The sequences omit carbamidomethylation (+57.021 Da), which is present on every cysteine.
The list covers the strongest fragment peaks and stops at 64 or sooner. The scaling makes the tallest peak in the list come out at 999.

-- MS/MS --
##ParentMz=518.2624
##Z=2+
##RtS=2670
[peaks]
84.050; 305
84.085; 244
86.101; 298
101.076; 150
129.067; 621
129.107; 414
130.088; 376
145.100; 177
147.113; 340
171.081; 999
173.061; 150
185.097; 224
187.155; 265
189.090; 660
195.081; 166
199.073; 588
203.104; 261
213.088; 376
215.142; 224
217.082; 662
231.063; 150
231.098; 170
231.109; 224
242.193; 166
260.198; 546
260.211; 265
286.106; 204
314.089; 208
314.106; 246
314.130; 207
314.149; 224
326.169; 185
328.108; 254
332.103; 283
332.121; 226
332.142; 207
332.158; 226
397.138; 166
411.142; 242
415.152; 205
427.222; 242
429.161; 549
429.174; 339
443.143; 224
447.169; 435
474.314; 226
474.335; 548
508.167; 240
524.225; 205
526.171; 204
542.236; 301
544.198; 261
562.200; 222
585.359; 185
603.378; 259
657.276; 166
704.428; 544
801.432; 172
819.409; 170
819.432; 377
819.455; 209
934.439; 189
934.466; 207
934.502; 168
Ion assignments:
m/z 147.113: y1 +K
m/z 260.198: y2 +L
m/z 474.335: y4 +TI
m/z 603.378: y5 +E
m/z 704.428: y6 +T
m/z 819.455: y7 +D
m/z 934.466: y8 +D
m/z 217.082: b2 +TD
m/z 332.103: b3 +D
m/z 562.200: b5 +TE
m/z 130.088: y1-NH3
m/z 585.359: y5-H2O
m/z 801.432: y7-H2O
m/z 199.073: b2-H2O
m/z 415.152: b4-H2O
m/z 544.198: b5-H2O
m/z 189.090: a2
Match: TDDTETILK
Assignment confidence: 99%
Could also be: none found
Elemental formula: C43H74N10O19 | Calculated mass: 1034.5132 Da | Precursor error: -2.8 ppm | Explained intensity: 33% | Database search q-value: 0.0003 | Observed mass: 1034.510 Da | Stretches of unproven order: T6-I7

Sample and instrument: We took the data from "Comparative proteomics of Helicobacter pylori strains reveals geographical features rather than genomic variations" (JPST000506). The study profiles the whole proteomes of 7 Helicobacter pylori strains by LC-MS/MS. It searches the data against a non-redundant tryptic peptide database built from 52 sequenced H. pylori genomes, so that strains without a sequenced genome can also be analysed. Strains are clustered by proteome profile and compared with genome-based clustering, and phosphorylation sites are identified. Conditions of this sample: organism: Helicobacter pylori. Proteolysis: trypsin.